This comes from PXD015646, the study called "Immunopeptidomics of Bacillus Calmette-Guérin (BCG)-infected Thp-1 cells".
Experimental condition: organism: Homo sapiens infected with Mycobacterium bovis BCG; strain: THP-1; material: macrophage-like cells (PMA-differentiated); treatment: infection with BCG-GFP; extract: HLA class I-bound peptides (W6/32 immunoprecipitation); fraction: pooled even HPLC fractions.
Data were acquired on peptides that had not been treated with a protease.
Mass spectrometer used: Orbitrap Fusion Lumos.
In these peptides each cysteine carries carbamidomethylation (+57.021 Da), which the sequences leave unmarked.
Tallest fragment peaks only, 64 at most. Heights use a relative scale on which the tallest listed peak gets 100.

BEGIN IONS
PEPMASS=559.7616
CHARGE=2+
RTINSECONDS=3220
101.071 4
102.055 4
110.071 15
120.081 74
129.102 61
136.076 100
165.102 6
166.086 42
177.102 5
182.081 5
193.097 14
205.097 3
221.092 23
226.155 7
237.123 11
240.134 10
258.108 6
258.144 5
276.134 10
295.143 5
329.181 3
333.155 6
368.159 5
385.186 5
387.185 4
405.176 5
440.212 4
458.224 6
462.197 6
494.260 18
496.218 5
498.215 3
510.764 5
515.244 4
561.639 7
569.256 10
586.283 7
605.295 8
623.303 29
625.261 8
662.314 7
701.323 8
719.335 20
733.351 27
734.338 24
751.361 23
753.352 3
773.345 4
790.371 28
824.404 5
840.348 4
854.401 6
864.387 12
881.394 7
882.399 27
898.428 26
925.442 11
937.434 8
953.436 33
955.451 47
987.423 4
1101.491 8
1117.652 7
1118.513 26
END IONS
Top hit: YGFQEKEAF (prob. 99%)
PTMs: none; Formula: C53H71N11O16; Intensity explained: 75%; Bonds covered: 8 of 8; Observed mass: 1117.509 Da; Order not shown by the fragments: none
Interpreted peaks:
immonium Q	101.071
immonium E	102.055
immonium F	120.081
immonium Y	136.076
y1	166.086
internal-GF-CO	177.102
a2	193.097
internal-GF	205.097
b2	221.092
y2	237.123
internal-EK-H2O	240.134
internal-QE	258.108
internal-EK	258.144
internal-FQ	276.134
internal-KEA	329.181
internal-GFQ	333.155
b3	368.159
internal-EKE	387.185
internal-FQE	405.176
internal-EKEA	458.224
internal-GFQE	462.197
y4	494.260
b4	496.218
internal-QEKE	515.244
y5-H2O	605.295
y5	623.303
b5	625.261
y6-H2O	733.351
y6-NH3	734.338
y6	751.361
b6	753.352
a7	854.401
b7-H2O	864.387
y7-NH3	881.394
b7	882.399
y7	898.428
a8	925.442
y8-H2O	937.434
b8	953.436
y8	955.451
parent	1118.513